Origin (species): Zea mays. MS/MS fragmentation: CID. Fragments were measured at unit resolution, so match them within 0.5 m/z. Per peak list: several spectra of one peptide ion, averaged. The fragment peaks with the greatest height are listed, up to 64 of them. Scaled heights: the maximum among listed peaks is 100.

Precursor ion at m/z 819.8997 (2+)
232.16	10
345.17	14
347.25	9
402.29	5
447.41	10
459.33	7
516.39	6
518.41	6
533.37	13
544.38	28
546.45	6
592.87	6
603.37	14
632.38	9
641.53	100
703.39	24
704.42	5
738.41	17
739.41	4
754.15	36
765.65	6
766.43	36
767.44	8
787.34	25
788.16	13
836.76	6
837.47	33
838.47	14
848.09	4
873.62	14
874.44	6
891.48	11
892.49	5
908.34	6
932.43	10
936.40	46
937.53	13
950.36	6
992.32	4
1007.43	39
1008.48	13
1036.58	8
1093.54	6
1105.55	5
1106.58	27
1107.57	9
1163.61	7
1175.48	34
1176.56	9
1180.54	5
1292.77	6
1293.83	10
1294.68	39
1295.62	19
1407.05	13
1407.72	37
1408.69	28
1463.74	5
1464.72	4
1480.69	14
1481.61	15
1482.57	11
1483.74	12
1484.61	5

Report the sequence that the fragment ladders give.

The precursor's neutral mass is 1637.785 Da, given m/z 819.8997 and charge 2+.

The y ions, taken from the C-terminus, build up from water plus a proton (19.018):
y2 232.16: +213.14 = maybe G + R, or N + V; order not shown
y3 347.25: +115.09 = D
y 533.37: +186.12 = maybe W, or A + D, or E + G, or S + V; order not shown
y 632.38: +99.01 = V
y 703.39: +71.01 = A
y 873.62: +170.23 = maybe A + V, or G + L/I; order not shown
y 1036.58: +162.96 = Y
y 1093.54: +56.96 = G
y 1180.54: +87.00 = S
y 1294.68: +114.14 = a gap consistent with N, or G + G
Remainder from the last y ion to MH+: 344.11 = D with the terminal +229.16

Reading the b ions from the N-terminus, with a proton (1.007) as the start:
b1 345.17: +344.16 = D with the terminal +229.16
b2 402.29: +57.12 = G
b3 459.33: +57.04 = G
b4 546.45: +87.12 = S
b5 603.37: +56.92 = G
b6 766.43: +163.06 = Y
b7 837.47: +71.04 = A
b8 936.40: +98.93 = V
b9 1007.43: +71.03 = A
b10 1106.58: +99.15 = V
b 1292.77: +186.19 = maybe W, or A + D, or E + G, or S + V; order not shown
b 1407.72: +114.95 = D
b 1464.72: +57.00 = G
MH+ less water exceeds the last b ion by 156.06, corresponding to R

These singly charged ions give only part of the sequence: [+229.1629]-DGGSGYAVAV{186.19}DGR.

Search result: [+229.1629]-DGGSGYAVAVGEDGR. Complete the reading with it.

- GE: calculated 186.064, observed 186.19
The peptide's calculated mass is 1637.785 Da.

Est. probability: 99%
Fragment assignments: y(2) = 232.16; b(1) = 345.17; y(3) = 347.25; b(2) = 402.29; b(3) = 459.33; y(5)-NH3 = 516.39; a(4) = 518.41; y(5) = 533.37; b(4) = 546.45; b(5) = 603.37; y(6) = 632.38; y(7) = 703.39; y(7) iso1 = 704.42; a(6) = 738.41; b(6) = 766.43; b(6) iso1 = 767.44; b(7) = 837.47; b(7) iso1 = 838.47; y(9) = 873.62; y(9) iso1 = 874.44; b(8) = 936.40; b(8) iso1 = 937.53; b(9) = 1007.43; b(9) iso1 = 1008.48; y(10) = 1036.58; y(11) = 1093.54; b(10) = 1106.58; b(10) iso1 = 1107.57; y(12) = 1180.54; b(12) = 1292.77; y(14) = 1294.68; y(14) iso1 = 1295.62; b(13) = 1407.72; b(13) iso1 = 1408.69; b(14) = 1464.72